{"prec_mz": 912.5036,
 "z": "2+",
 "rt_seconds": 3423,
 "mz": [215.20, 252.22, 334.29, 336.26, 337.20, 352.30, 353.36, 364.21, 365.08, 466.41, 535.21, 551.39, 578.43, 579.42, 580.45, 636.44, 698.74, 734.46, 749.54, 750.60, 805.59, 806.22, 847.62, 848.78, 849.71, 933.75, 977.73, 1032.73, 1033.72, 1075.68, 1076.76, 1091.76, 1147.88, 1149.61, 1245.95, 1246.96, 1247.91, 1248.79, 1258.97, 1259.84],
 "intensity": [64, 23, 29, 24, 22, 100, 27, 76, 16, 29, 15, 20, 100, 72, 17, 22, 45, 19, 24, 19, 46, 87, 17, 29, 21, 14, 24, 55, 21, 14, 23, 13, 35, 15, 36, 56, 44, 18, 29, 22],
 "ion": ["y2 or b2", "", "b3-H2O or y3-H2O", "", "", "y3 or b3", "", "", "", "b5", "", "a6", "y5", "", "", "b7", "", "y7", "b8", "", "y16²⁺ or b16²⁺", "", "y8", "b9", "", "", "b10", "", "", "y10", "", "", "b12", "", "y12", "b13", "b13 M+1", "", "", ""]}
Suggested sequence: TIHGGIGLVELGVPEHPV 99%
Elemental formula: C83H134N22O24; Monoisotopic mass: 1822.9941 Da; Mass error: -0.8 ppm; Precursor neutral mass: 1822.993 Da

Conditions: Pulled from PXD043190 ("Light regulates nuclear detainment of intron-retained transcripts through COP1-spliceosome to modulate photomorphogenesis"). Source species: Arabidopsis thaliana. The digest was prepared with trypsin. MS/MS on Orbitrap Fusion, fragmentation by HCD. Low-resolution MS/MS; allow 0.5 m/z on fragment masses.